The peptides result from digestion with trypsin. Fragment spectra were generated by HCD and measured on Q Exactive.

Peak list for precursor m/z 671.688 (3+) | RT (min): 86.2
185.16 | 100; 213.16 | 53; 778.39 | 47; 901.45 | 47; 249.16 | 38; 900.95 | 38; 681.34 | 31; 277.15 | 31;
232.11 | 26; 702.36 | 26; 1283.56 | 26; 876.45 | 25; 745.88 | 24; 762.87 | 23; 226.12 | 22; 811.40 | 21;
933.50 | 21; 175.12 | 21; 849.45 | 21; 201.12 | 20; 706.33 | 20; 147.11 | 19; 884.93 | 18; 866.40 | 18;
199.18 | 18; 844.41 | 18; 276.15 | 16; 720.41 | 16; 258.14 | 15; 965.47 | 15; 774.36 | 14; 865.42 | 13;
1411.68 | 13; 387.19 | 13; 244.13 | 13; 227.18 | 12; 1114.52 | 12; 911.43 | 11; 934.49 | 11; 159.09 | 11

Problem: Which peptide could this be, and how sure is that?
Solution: IVLYLKEDQTEYLEEK (high, 99%)

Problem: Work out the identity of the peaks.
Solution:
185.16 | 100 [a2]; 213.16 | 53 [b2]; 778.39 | 47 [?]; 901.45 | 47 [y14(2+) 13C]; 249.16 | 38 [int LY-CO]; 900.95 | 38 [y14(2+)]; 681.34 | 31 [y5]; 277.15 | 31 [int LY];
232.11 | 26 [?]; 702.36 | 26 [?]; 1283.56 | 26 [y10]; 876.45 | 25 [?]; 745.88 | 24 [?]; 762.87 | 23 [y12(2+)]; 226.12 | 22 [?]; 811.40 | 21 [?];
933.50 | 21 [?]; 175.12 | 21 [?]; 849.45 | 21 [?]; 201.12 | 20 [?]; 706.33 | 20 [y11(2+)]; 147.11 | 19 [y1]; 884.93 | 18 [?]; 866.40 | 18 [?];
199.18 | 18 [?]; 844.41 | 18 [y13(2+)]; 276.15 | 16 [y2]; 720.41 | 16 [?]; 258.14 | 15 [y2-H2O]; 965.47 | 15 [?]; 774.36 | 14 [?]; 865.42 | 13 [?];
1411.68 | 13 [?]; 387.19 | 13 [y3-H2O]; 244.13 | 13 [?]; 227.18 | 12 [?]; 1114.52 | 12 [?]; 911.43 | 11 [y7]; 934.49 | 11 [?]; 159.09 | 11 [?]

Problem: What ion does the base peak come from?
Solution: For m/z 185.16, the assignment is a2: the first 2 residues (IV), charge 1+, minus CO.

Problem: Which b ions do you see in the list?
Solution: b2.